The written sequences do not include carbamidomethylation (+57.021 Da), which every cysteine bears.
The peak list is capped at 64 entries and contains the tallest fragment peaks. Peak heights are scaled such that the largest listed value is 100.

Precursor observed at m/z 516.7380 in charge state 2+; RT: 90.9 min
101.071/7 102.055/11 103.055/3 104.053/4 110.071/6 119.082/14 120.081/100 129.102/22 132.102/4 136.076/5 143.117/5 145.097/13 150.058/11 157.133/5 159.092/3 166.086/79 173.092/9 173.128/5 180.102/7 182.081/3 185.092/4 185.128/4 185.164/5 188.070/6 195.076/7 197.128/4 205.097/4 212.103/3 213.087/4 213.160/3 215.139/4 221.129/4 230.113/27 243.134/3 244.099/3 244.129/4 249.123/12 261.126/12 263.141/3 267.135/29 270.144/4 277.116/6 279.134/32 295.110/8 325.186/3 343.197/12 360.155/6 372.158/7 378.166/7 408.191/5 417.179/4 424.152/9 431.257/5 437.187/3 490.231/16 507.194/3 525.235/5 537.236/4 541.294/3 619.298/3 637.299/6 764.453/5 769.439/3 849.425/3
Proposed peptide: TQIM[Oxidation]FETF [confident]
Modifications: oxidation on M4
Elemental formula: C47H69N9O15S
Calculated monoisotopic mass: 1031.4634 Da
Precursor mass error: -1.9 ppm
Backbone bonds with an ion: 6 of 7
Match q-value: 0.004
Precursor neutral mass: 1031.461 Da
Peptide ends: one end was not made by the enzyme
Assigned peaks:
101.071/7(immonium Q) 102.055/11(immonium E) 103.055/3(?) 104.053/4(immonium M) 110.071/6(?) 119.082/14(?) 120.081/100(immonium F) 129.102/22(?) 132.102/4(?) 136.076/5(?) 143.117/5(?) 145.097/13(?) 150.058/11(?) 157.133/5(?) 159.092/3(?) 166.086/79(y1) 173.092/9(?) 173.128/5(?) 180.102/7(?) 182.081/3(?) 185.092/4(?) 185.128/4(?) 185.164/5(?) 188.070/6(?) 195.076/7(?) 197.128/4(?) 205.097/4(?) 212.103/3(b2-H2O) 213.087/4(b2-NH3) 213.160/3(?) 215.139/4(?) 221.129/4(?) 230.113/27(b2) 243.134/3(?) 244.099/3(?) 244.129/4(?) 249.123/12(y2-H2O) 261.126/12(internal IM[Oxidation]) 263.141/3(?) 267.135/29(y2) 270.144/4(?) 277.116/6(internal FE) 279.134/32(?) 295.110/8(internal M[Oxidation]F) 325.186/3(b3-H2O) 343.197/12(b3) 360.155/6(?) 372.158/7(?) 378.166/7(y3-H2O) 408.191/5(internal IM[Oxidation]F) 417.179/4(?) 424.152/9(internal M[Oxidation]FE) 431.257/5(?) 437.187/3(?) 490.231/16(b4) 507.194/3(?) 525.235/5(y4-H2O) 537.236/4(internal IM[Oxidation]FE) 541.294/3(?) 619.298/3(?) 637.299/6(b5) 764.453/5(?) 769.439/3(?) 849.425/3(?)

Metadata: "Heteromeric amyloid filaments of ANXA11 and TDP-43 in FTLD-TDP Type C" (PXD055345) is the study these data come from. The sample comes from Homo sapiens. Recorded for this sample: material: prefrontal cortex, sarkosyl-insoluble filament extract; clinical group: FTLD-TDP type C; extract: sarkosyl-insoluble, chymotrypsin digest; fraction: 2. Enzyme used for proteolysis: chymotrypsin. Instrument: Q Exactive Plus; fragmentation: HCD.